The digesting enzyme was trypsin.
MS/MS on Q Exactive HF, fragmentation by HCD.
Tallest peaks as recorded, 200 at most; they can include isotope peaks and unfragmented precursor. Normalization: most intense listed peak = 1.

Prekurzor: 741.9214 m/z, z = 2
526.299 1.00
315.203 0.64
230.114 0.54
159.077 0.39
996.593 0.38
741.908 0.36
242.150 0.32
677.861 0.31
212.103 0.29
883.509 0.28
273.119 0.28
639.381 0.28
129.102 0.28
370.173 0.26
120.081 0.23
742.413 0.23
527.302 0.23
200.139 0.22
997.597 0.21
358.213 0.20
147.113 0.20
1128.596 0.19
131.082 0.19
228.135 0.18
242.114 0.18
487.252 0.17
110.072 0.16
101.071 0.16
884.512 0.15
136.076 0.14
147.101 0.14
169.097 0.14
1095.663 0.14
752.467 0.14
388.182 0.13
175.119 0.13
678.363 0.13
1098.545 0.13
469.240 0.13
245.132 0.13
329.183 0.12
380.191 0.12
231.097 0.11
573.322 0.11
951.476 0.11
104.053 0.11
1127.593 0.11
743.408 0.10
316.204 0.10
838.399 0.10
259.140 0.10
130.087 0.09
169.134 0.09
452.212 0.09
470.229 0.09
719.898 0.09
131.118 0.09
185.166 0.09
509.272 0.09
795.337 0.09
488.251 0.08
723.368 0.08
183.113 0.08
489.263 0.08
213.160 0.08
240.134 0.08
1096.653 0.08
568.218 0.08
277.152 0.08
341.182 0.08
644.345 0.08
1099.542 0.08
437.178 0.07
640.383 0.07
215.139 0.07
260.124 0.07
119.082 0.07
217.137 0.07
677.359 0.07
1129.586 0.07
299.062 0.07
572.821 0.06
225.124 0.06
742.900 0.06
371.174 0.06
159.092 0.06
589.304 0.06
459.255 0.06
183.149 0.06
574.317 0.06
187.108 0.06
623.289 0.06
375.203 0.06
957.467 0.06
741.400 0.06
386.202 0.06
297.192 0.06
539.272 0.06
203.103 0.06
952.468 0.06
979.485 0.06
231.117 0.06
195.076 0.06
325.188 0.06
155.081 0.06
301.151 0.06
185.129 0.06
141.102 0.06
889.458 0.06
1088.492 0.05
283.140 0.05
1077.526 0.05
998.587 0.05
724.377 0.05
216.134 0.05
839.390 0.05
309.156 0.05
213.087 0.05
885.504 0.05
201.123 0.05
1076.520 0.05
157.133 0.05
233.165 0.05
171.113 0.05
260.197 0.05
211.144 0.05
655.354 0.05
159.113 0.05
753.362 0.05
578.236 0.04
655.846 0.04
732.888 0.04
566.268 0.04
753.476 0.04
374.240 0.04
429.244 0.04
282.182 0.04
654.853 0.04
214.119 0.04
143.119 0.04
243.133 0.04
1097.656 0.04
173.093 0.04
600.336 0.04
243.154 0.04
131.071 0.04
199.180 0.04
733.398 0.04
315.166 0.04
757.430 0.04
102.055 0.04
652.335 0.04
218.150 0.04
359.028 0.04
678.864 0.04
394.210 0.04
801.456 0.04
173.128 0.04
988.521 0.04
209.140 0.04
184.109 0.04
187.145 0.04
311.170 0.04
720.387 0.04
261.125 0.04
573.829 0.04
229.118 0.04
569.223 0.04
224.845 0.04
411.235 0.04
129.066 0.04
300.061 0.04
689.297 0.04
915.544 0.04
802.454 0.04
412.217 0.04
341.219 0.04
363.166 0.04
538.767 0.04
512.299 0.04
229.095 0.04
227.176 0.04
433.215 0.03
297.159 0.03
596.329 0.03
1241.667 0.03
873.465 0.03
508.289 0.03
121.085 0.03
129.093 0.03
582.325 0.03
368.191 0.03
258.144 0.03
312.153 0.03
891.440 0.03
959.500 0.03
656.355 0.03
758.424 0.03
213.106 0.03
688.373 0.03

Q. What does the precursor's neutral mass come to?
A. By the relation M = (m/z − 1.00728) × 2, M is 1481.828 Da.

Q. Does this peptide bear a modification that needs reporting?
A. No reportable modification.

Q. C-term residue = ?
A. Lysine (K)

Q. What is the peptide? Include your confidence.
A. SATQVIMLLPNPAK
Certainty: 0.99
Other candidates: none in contention

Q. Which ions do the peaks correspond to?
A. 526.299 y5, 315.203 y3, 159.077 b2, 996.593 y9, 883.509 y8, 639.381 y6, 129.102 y1-H2O, 370.173 b4-H2O, 527.302 y5 iso1, 200.139 y2-H2O, 997.597 y9 iso1, 358.213 int IML, 147.113 y1, 131.082 a2, 242.114 b3-H2O, 487.252 b5, 101.071 Imm-Q, 884.512 y8 iso1, 1095.663 y10, 752.467 y7, 388.182 b4, 469.240 b5-H2O, 329.183 int TQV, 380.191 int PNPA, 104.053 Imm-M, 316.204 y3 iso1, 130.087 y1-NH3, 470.229 b5-NH3, 509.272 y5-NH3, 488.251 b5 iso1, 640.383 y6 iso1, 260.124 b3, 371.174 b4-H2O iso1, 459.255 a5, 297.192 y3-H2O, 325.188 int LPN, 301.151 int ATQ, 283.140 int NPA, 309.156 int PNP, 201.123 y2-NH3, 753.476 y7 iso1, 429.244 y4, 600.336 b6, 218.150 y2, 311.170 int TQV-H2O, 411.235 y4-H2O, 412.217 y4-NH3, 341.219 int QVI, 582.325 b6-H2O
Looks chimeric with: SANLFIDAYDNIK [z=2] - 260.197 y2, 273.119 b3, 374.240 y3, 386.202 b4, 489.263 y4, 652.335 y5, 723.368 y6, 838.399 y7, 951.476 y8, 1098.545 y9